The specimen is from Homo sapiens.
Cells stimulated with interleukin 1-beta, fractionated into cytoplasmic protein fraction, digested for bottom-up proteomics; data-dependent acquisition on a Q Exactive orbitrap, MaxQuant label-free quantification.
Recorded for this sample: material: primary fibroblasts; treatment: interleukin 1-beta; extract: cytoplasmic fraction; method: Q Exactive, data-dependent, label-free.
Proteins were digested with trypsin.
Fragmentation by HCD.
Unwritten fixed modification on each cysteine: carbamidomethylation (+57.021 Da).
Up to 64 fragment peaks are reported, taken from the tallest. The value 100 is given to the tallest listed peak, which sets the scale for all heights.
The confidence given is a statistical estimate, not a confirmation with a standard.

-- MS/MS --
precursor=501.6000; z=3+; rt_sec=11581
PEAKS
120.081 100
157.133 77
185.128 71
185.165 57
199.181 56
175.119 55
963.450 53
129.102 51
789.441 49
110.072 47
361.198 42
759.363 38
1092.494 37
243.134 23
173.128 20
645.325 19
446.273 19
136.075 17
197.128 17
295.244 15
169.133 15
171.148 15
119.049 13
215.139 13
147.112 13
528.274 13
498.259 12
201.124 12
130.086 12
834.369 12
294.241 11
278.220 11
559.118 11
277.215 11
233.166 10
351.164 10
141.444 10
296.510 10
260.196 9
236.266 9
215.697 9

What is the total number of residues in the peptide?
A total of 12 residues.

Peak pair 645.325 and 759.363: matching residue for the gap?
A gap of 114.038 fits asparagine (N), residue mass 114.043.

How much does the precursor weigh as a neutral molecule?
Neutral mass: 1501.778 Da; formula: (m/z − 1.00728) × 3.

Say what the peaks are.
110.072: immonium H, 120.081: immonium F, 157.133: a2, 175.119: y1, 185.128: b2, 215.139: internal-LE-CO, 243.134: internal-LE, 361.198: y2, 498.259: y3, 645.325: y4, 759.363: y5, 963.450: y7, 1092.494: y8

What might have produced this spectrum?
IALLEGFNFHWR
How sure: almost certain
Could also be: none found

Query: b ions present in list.
b2.

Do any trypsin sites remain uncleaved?
None were missed.